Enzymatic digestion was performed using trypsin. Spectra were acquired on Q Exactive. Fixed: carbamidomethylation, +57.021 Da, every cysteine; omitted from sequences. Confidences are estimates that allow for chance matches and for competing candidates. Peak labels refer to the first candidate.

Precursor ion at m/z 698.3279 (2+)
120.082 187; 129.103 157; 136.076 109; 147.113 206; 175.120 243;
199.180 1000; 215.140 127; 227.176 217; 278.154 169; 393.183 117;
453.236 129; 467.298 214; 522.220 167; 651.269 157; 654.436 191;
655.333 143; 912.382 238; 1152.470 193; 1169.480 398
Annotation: [(147.113, "y(1) +K"), (278.154, "y(2) +M"), (393.183, "y(3) +D"), (522.220, "y(4) +E"), (651.269, "y(5) +E"), (912.382, "y(7) +NF"), (1169.480, "y(9) +EQ"), (227.176, "b(2) +LL"), (129.103, "y(1)-18"), (1152.470, "y(9)-17"), (199.180, "a(2)"), (120.082, "F immonium")]
Rank 1: LLEQNFEEDMK (prob. 0.99)
Mods: none | Formula: C60H94N14O22S | Precursor error: +1.8 ppm | Intensity explained: 73% | Bonds covered: 7 of 10 | Precursor neutral mass: 1394.641 Da